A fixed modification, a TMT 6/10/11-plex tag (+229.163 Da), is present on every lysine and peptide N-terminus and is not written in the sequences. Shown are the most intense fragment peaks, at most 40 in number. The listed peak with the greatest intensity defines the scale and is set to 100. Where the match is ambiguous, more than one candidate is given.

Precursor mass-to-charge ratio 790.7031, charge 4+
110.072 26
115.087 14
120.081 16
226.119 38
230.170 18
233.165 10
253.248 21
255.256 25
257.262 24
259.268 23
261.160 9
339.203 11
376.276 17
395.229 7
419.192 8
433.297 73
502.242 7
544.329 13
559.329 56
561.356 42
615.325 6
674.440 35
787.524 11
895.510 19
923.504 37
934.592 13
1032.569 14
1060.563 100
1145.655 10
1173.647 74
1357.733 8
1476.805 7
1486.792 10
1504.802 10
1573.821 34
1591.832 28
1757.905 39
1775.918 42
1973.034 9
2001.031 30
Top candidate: TIDPNGLHLPSFS[Dehydrated]PSPQLIFIIQGK
Est. probability: 15%
Lower-ranked matches: TIDPNGLHLPSFSPS[Dehydrated]PQLIFIIQGK 15%; TIDPNGLHLPS[Dehydrated]FSPSPQLIFIIQGK 10%
Observed mass: 3158.783 Da
Assigned peaks, assuming the first:
m/z 376.276: y(1)+
m/z 433.297: y(2)+
m/z 561.356: y(3)+
m/z 674.440: y(4)+
m/z 787.524: y(5)+
m/z 934.592: y(6)+
m/z 559.329: b(3)+
m/z 544.329: y(3)-NH3+
m/z 923.504: b(7)-NH3+
m/z 1060.563: b(8)-NH3+
m/z 1173.647: b(9)-NH3+
m/z 1357.733: b(11)-NH3+
m/z 1504.802: b(12)-NH3+
m/z 1573.821: b(13)-NH3+
m/z 1757.905: b(15)-NH3+
m/z 226.119: int(PQ)
m/z 233.165: int(IF-CO)
m/z 261.160: int(IF)
m/z 339.203: int(PQL)
m/z 110.072: H immonium
m/z 120.081: F immonium
m/z 230.170: whole tag

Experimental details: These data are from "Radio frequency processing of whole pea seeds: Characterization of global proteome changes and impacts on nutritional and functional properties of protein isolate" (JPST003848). Source species: Lathyrus oleraceus subsp. oleraceus. The sample: material: seed protein isolate. The digest was prepared with trypsin. Measurements were performed with Q Exactive as the instrument.